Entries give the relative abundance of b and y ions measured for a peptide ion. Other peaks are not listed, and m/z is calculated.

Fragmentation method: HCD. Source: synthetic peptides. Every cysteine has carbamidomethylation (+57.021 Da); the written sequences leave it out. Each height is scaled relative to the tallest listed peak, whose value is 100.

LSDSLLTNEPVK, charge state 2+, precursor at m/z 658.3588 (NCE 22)
147.113 16 y1
201.123 28 b2
316.150 13 b3
343.234 20 y3
403.182 21 b4
472.277 10 y4
500.787 4 y9^2
516.266 38 b5
558.301 4 y10^2
586.320 23 y5
601.817 9 y11^2
629.350 21 b6
687.367 81 y6
800.451 100 y7
913.535 23 y8
1000.567 22 y9
1115.594 43 y10
1169.605 6 b11
1202.626 16 y11

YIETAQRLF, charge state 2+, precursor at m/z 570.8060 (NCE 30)
166.086 6 y1
277.155 30 b2
279.170 2 y2
406.197 5 b3
431.725 3 b7^2
435.271 6 y3
563.330 11 y4
634.367 15 y5
735.415 37 y6
862.442 2 b7
864.457 100 y7
975.526 2 b8
977.541 8 y8

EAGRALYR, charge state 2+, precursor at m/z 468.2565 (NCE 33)
175.119 100 y1
258.108 6 b3
338.182 21 y2
403.735 76 y7^2
414.210 13 b4
451.266 23 y3
522.303 62 y4
598.331 26 b6
761.394 27 b7

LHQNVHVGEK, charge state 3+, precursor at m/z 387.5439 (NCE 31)
147.113 62 y1
251.150 100 b2
276.155 12 y2
285.156 28 y5^2
333.177 77 y3
365.193 32 b6^2
379.209 14 b3
391.711 3 y7^2
432.245 71 y4
443.238 14 b8^2
455.741 3 y8^2
493.252 25 b4
507.759 3 b9^2
524.270 43 y9^2
569.304 45 y5
592.320 34 b5
668.373 12 y6
729.379 5 b6
782.416 20 y7
910.474 3 y8

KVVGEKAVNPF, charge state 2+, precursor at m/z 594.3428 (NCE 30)
228.171 9 b2
263.139 100 y2
327.239 6 b3
377.182 9 y3
406.255 3 b8^2
463.277 3 b9^2
511.803 10 b10^2
513.303 6 b5
641.398 4 b6
675.382 3 y6
712.435 3 b7
804.425 2 y7
811.504 15 b8
861.446 11 y8
925.547 47 b9
960.515 24 y9
1059.583 6 y10

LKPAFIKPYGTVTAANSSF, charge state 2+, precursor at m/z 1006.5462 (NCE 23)
166.086 2 y1
242.186 17 b2
253.118 3 y2
340.150 5 y3
454.193 9 y4
525.230 9 y5
557.345 10 b5
596.267 6 y6
670.429 13 b6
697.315 12 y7
744.435 7 b14^2
779.953 21 b15^2
798.524 18 b7
836.975 29 b16^2
880.491 40 b17^2
885.957 100 y17^2
924.007 32 b18^2
950.004 4 y18^2
1058.640 4 b9
1214.569 20 y12
1315.777 9 b12
1342.664 10 y13
1416.825 6 b13
1455.748 4 y14
1487.862 9 b14
1558.899 9 b15
1602.816 4 y15
1770.906 10 y17

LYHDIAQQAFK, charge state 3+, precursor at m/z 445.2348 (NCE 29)
147.113 33 y1
265.124 20 b4^2
277.155 2 b2
294.181 38 y2
311.171 2 y5^2
321.666 3 b5^2
346.690 2 y6^2
357.184 4 b6^2
365.218 42 y3
414.214 15 b3
421.214 10 b7^2
485.243 3 b8^2
493.277 35 y4
520.762 11 b9^2
529.241 100 b4
610.807 14 y10^2
621.336 30 y5
642.325 48 b5
692.373 21 y6
713.362 36 b6
805.457 5 y7
841.420 9 b7
920.484 13 y8
1040.516 1 b9

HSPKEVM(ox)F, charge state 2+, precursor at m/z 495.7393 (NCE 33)
166.086 27 y1
225.098 100 b2
313.122 29 y2
339.682 6 b6^2
412.190 6 y3
450.246 5 b4
579.289 7 b5
669.328 6 y5
678.357 12 b6
766.380 49 y6
853.412 26 y7

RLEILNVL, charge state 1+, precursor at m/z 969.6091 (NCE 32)
270.192 17 b2
399.235 85 b3
512.319 24 b4
625.403 44 b5
739.446 100 b6
838.515 89 b7

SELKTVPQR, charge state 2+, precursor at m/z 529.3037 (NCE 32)
175.119 8 y1
217.082 43 b2
303.178 3 y2
330.166 5 b3
364.724 26 y6^2
400.230 39 y3
421.266 20 y7^2
499.299 23 y4
559.309 6 b5
600.346 100 y5
658.377 4 b6
728.441 45 y6
841.525 18 y7

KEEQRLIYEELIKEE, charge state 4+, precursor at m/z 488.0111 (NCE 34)
148.060 90 y1
258.145 10 b2
259.645 10 y4^2
262.149 2 b6^3
277.103 10 y2
316.187 12 y5^2
336.177 8 b5^2
387.187 12 b3
392.719 24 b6^2
397.212 3 b9^3
405.198 100 y3
449.261 85 b7^2
518.282 95 y4
530.793 73 b8^2
595.314 86 b9^2
601.328 7 b14^3
631.366 27 y5
659.836 68 b10^2
716.378 8 b11^2
760.409 7 y6
784.431 5 b6
897.515 10 b7
1060.579 3 b8

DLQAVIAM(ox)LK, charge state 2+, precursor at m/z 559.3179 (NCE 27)
229.118 36 b2
357.177 46 b3
407.232 12 y3
428.214 29 b4
445.262 47 y8^2
478.269 39 y4
501.804 32 y9^2
527.282 23 b5
591.353 75 y5
690.422 62 y6
711.404 22 b7
761.459 100 y7
889.518 54 y8

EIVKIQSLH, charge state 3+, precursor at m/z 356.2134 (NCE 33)
156.077 100 y1
269.161 7 y2
356.193 18 y3
363.219 14 y6^2
412.753 3 y7^2
484.251 6 y4
597.336 18 y5
725.430 3 y6

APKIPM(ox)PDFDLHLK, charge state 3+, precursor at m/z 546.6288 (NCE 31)
147.113 27 y1
169.097 13 b2
254.168 26 b5^2
260.197 15 y2
297.192 10 b3
327.686 16 b6^2
386.721 2 y6^2
397.256 20 y3
410.276 53 b4
433.726 4 b8^2
492.761 36 y8^2
507.329 10 b5
510.340 27 y4
566.279 3 y9^2
614.805 32 y10^2
625.367 16 y5
654.364 25 b6
671.347 6 y11^2
689.845 3 b12^2
735.395 12 y12^2
772.435 49 y6
783.921 9 y13^2
866.444 7 b8
887.462 20 y7
984.515 100 y8
1228.603 13 y10